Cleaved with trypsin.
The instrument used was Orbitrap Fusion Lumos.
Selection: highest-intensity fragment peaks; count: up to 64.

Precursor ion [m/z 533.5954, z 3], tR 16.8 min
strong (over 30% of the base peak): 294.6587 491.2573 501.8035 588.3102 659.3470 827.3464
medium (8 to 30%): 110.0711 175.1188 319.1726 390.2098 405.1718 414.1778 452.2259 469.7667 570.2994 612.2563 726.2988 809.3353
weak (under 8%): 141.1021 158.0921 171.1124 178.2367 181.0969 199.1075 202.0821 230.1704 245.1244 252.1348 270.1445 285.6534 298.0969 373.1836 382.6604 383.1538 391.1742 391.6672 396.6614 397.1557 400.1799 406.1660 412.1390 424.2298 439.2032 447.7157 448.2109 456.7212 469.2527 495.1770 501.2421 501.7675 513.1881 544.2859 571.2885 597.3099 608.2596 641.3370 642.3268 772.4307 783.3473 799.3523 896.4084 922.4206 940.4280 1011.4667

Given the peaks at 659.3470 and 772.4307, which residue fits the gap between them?
The residue mass of leucine or isoleucine (L/I) is 113.0841, which matches the gap of 113.0837.

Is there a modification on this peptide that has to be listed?
Yes, carbamidomethylation on C5.

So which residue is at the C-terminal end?
Arginine, i.e. R.

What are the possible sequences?
SNIHC(cam)NTIAPTAGSR
P(correct): 0.99
Alternatives: none found

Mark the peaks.
110.0711: immonium H | 158.0921: y1-17 | 171.1124: int PT-28 | 175.1188: y1 | 181.0969: int PT-18 | 199.1075: int PT | 202.0821: b2 | 245.1244: y2-17 | 252.1348: int APT-18 | 270.1445: int APT | 285.6534: y6-18(2+) | 294.6587: y6(2+) | 298.0969: int HC(cam) | 319.1726: y3 | 373.1836: y4-17 | 390.2098: y4 | 405.1718: b7-18(2+) | 412.1390: int HC(cam)N | 414.1778: b7(2+) | 424.2298: a4 | 452.2259: b4 | 491.2573: y5 | 513.1881: int HC(cam)NT | 570.2994: y6-18 | 571.2885: y6-17 | 588.3102: y6 | 612.2563: b5 | 641.3370: y7-18 | 642.3268: y7-17 | 659.3470: y7 | 726.2988: b6 | 772.4307: y8 | 799.3523: a7 | 809.3353: b7-18 | 827.3464: b7 | 922.4206: b8-18 | 940.4280: b8 | 1011.4667: b9

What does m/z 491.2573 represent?
Ion: y5. m/z: 491.2573. Corresponds to the last 5 residues (TAGSR), charge 1+.

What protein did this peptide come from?
Hydroxysteroid 17-beta dehydrogenase 4 (HSD17B4, A0ABI7YI61), residues 214 to 228.